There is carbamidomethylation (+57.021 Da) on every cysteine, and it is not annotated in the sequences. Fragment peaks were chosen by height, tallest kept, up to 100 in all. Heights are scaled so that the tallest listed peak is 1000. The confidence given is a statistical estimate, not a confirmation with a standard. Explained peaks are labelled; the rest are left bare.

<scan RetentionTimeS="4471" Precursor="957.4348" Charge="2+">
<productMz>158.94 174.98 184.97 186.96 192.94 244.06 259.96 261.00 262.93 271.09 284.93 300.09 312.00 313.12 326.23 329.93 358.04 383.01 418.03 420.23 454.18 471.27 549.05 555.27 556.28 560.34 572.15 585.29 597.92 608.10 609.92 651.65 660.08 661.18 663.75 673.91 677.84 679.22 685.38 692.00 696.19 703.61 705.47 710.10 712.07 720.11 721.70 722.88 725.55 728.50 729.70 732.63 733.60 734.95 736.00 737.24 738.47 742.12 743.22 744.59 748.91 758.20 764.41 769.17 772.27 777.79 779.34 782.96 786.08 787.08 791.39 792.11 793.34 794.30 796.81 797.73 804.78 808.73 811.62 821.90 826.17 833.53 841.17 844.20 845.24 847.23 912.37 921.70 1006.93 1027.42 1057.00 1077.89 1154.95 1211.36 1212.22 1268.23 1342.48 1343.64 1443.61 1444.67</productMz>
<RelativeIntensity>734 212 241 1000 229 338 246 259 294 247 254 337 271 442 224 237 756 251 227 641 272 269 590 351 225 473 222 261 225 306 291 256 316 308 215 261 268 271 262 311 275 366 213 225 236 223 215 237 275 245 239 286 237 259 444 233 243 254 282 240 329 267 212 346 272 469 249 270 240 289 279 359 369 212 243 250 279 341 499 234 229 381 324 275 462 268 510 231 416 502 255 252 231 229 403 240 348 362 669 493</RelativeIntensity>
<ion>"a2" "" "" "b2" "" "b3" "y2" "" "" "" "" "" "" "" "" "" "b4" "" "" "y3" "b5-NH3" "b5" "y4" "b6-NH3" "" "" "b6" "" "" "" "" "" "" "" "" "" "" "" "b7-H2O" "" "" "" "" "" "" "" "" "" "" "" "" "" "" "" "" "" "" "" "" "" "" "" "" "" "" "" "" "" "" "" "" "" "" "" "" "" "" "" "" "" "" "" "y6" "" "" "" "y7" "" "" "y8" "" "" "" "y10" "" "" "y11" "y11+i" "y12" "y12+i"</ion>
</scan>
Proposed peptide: DAGNITMAIDAYEECLK 0.99
Chemical formula: C80H128N20O30S2
Precursor error: +0.2 ppm
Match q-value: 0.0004

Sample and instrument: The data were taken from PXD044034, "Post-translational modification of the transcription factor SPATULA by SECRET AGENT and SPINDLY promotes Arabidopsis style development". The sample comes from Arabidopsis thaliana. Sample conditions: material: inflorescence. The proteins underwent trypsin digestion. Measured on Orbitrap Fusion (HCD). Fragment tolerance: 0.5 m/z.